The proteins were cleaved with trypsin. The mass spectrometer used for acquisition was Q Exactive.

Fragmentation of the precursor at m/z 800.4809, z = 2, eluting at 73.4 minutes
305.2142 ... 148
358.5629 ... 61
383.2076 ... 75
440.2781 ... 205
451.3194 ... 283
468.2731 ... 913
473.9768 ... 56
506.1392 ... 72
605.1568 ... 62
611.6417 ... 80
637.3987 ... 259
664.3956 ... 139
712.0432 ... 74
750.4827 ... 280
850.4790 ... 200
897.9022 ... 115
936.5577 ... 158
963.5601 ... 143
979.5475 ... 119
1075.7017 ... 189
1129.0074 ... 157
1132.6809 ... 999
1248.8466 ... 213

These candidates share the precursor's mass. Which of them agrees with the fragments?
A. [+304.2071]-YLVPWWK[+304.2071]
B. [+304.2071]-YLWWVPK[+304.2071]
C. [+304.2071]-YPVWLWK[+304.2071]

The answer is C.

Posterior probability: 99%
Identified fragments: 1132.6809 y_6+ | 468.2731 b_1+ | 451.3194 y_1+ | 750.4827 y_3+ | 637.3987 y_2+ | 440.2781 a_1+ | 850.4790 b_4+ | 936.5577 y_4+ | 305.2142 cleaved tag | 963.5601 b_5+ | 664.3956 b_3+ | 383.2076 int(PVW)